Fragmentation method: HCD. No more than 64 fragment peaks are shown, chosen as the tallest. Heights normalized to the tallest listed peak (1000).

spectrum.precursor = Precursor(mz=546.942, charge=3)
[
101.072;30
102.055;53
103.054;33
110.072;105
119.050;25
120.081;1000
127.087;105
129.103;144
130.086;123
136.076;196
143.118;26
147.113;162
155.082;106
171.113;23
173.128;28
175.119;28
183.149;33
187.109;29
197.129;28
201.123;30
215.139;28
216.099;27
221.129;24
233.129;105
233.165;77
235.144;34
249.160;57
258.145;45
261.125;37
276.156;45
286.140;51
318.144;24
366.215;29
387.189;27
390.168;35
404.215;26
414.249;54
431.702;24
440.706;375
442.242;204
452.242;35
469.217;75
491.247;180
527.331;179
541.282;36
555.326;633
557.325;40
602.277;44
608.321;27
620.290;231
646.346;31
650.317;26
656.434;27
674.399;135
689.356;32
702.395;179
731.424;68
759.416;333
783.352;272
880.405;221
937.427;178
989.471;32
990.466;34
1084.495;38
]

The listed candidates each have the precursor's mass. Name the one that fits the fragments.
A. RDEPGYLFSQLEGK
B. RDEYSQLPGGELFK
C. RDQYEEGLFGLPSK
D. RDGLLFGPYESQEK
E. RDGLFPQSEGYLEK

It is D, RDGLLFGPYESQEK. Matches among the b and y ions: 1 for A, 3 for B, 1 for C, 15 for D and 3 for E.

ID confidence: high
Fragment annotation: y1 +K (147.113); y2 +E (276.156); y3 +Q (404.215); y4 +S (491.247); y5 +E (620.290); y6 +Y (783.352); y7 +P (880.405); y7 2+ (440.706); y8 +G (937.427); y8 2+ (469.217); y9 +F (1084.495); b4 (442.242); b5 +L (555.326); b6 +F (702.395); b7 +G (759.416); y1-H2O (129.103); y1-NH3 (130.086); y2-H2O (258.145); y3-NH3 (387.189); y5-H2O (602.277); y7-H2O 2+ (431.702); a4 (414.249); a5 (527.331); a6 (674.399); a7 (731.424); internal GP-CO (127.087); internal GL-CO (143.118); internal GP (155.082); internal GL (171.113); internal SQ (216.099); internal PY-CO (233.129); internal PY (261.125); internal DGL (286.140); internal GPY (318.144); internal PYE (390.168); Q immonium (101.072); E immonium (102.055); F immonium (120.081); Y immonium (136.076)